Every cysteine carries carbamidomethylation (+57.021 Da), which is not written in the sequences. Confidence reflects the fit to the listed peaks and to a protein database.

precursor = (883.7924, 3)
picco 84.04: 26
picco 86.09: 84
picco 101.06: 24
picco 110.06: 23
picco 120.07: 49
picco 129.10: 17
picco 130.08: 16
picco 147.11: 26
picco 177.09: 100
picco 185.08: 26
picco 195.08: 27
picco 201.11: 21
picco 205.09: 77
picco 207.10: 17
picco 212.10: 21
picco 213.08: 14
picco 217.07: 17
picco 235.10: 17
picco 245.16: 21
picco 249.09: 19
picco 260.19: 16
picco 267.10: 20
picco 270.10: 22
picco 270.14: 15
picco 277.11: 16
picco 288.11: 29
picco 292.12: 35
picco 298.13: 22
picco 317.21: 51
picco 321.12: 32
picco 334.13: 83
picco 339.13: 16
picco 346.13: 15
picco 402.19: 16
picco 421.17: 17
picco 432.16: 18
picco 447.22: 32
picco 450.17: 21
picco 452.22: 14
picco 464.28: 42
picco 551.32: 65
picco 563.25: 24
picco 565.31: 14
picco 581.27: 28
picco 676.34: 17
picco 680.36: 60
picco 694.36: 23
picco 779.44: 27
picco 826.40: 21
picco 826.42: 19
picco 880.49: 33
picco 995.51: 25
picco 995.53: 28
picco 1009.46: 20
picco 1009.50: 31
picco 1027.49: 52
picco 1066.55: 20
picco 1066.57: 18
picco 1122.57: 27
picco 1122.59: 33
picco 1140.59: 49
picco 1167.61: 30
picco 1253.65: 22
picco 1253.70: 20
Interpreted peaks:
ion	m/z
y2 +IK	260.19
y3 +G	317.21
y4 +F	464.28
y5 +S	551.32
y6 +E	680.36
y7 +V	779.44
y8 +T	880.49
y9 +D	995.51
y10 +A	1066.55
b4	447.22
b7 +IEH	826.40
b10 +GGS	1027.49
b12 +LI	1253.65
b10-H2O	1009.46
b11-H2O	1122.57
Sequence: GFEIIEHGGSLIQTTADTVESFGIK
Confidence: 0.99
Molecular formula: C118H185N29O40
Calculated monoisotopic mass: 2648.3334 Da
Precursor error: +8.3 ppm
Cleavages seen: 13 of 24
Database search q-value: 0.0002
Source protein: Uncharacterized peptidase YqhT (yqhT, P54518)
Taxon: Bacillus subtilis

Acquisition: The origin of the sample is Bacillus subtilis. Experimental condition: extract: phosphopeptide enrichment. The digestion used trypsin. Mass spectrometer: TripleTOF 5600.